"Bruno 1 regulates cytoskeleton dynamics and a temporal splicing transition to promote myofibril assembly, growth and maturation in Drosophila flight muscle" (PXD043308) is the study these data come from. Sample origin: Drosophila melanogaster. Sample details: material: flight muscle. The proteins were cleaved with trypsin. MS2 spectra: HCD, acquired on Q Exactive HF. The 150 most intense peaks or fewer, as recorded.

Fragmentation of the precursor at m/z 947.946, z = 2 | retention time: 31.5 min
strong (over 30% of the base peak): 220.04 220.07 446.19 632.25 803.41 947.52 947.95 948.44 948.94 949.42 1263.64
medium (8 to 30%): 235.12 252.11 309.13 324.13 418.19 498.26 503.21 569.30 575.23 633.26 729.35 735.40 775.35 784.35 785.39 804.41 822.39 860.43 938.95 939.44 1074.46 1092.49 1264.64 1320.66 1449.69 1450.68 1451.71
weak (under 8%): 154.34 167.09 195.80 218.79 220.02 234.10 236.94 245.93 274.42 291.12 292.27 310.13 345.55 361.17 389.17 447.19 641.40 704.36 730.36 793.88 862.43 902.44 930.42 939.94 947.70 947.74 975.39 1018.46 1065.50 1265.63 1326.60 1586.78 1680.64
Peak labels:
498.26  y4
569.30  y5
803.41  y7
1263.64  y11
1449.69  y13
1586.78  y14
793.88  y14++
309.13  b3
446.19  b4
503.21  b5
632.25  b6
1092.49  b10
1326.60  b12
785.39  y7-H2O
291.12  b3-H2O
975.39  b9-H2O
1074.46  b10-H2O
784.35  b15-H2O++
418.19  a4
938.95  precursor-H2O++
939.44  precursor-NH3++
947.95  precursor++
235.12  int PH
252.11  int GH(+57.02)
324.13  int HGE
389.17  int GH(+57.02)H
447.19  int GEPY
633.26  b6 iso1
804.41  y7 iso1
939.94  precursor-NH3++ iso1
1264.64  y11 iso1
Ranking:
1. GGH(+57.02)HGEPYTVPHASTYK 0.20
2. GGHH(+57.02)GEPYTVPHASTYK 0.10
3. (+57.02)-GGHHGEPYTVPHASTYK 0.10
4. something unlisted 0.60
Measured neutral mass: 1893.877 Da